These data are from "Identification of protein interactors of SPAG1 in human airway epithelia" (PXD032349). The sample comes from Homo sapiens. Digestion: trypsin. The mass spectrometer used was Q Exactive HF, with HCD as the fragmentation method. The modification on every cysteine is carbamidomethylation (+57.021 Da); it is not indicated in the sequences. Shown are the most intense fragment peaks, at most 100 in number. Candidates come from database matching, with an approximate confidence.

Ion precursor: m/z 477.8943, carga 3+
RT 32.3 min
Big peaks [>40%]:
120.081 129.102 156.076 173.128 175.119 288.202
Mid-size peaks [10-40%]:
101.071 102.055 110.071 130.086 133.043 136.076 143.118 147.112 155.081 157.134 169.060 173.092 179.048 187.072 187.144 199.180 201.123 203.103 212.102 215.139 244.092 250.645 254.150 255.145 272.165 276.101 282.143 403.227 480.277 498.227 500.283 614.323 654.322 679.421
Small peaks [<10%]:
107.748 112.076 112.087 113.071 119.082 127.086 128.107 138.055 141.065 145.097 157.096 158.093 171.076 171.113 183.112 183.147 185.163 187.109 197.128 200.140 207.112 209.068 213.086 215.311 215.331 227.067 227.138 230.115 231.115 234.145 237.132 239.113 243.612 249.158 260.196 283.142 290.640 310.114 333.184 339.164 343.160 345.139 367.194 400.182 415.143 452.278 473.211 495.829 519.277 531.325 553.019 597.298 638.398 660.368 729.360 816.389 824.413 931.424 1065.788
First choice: SLATQDSDNPDLR
Probability: 99%
Modified residues: none | Calculated mass: 1430.6638 Da | Mass error: -1.9 ppm | Share of listed intensity explained: 32% | Specificity: one end was not made by the enzyme
Fragment annotation:
y(1)	175.119
y(2)	288.202
y(3)	403.227
y(4)	500.283
y(4)++	250.645
y(5)	614.323
y(6)	729.360
y(7)	816.389
y(8)	931.424
b(2)	201.123
b(3)	272.165
y(1)-NH3	158.093
y(5)-NH3	597.298
y(7)-NH3++	400.182
b(2)-H2O	183.112
b(3)-H2O	254.150
a(2)	173.128
int TQD	345.139
Q immonium	101.071
R-NH3 immonium	112.087